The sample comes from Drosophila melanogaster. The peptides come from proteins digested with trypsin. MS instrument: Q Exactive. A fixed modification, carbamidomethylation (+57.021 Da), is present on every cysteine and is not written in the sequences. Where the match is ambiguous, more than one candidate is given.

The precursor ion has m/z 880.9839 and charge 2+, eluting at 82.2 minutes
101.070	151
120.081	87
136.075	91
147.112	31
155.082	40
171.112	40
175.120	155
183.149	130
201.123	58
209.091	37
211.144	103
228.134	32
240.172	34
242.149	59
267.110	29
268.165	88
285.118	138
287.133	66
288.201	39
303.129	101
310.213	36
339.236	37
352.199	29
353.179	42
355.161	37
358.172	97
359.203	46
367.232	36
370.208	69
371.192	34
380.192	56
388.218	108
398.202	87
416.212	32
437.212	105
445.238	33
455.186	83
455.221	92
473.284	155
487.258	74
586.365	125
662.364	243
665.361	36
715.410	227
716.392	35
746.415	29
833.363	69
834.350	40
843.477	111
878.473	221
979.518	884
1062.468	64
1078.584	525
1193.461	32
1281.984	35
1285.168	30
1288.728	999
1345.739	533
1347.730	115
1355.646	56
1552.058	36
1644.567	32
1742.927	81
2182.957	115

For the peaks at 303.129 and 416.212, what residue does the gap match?
A gap of 113.083 fits leucine or isoleucine (L/I), residue mass 113.084.

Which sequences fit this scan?
GSTGLGPIVTYELGQIR
How sure: confident, 99%
Alternative assignments: none found

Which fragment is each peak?
1288.728 → y11
979.518 → y8
1345.739 → y12
1078.584 → y9
715.410 → y6
878.473 → y7
175.120 → y1
473.284 → y4
101.070 → immonium Q
285.118 → b4-H2O
183.149 → internal PI-CO
586.365 → y5
843.477 → y16-H2O++
388.218 → a5
211.144 → internal PI
303.129 → b4
455.221 → b6-H2O
136.075 → immonium Y
268.165 → internal LGP
398.202 → b5-H2O
242.149 → internal QI
201.123 → internal VT
155.082 → internal GP
171.112 → internal GL
288.201 → y2
367.232 → internal GPIV
310.213 → internal PIV
665.361 → b8-H2O
228.134 → internal GLG
416.212 → b5

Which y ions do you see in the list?
y1, y2, y4, y5, y6, y7, y8, y9, y11 and y12.

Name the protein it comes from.
LP24076p (nis, Q9VQ22), residues 580 to 596.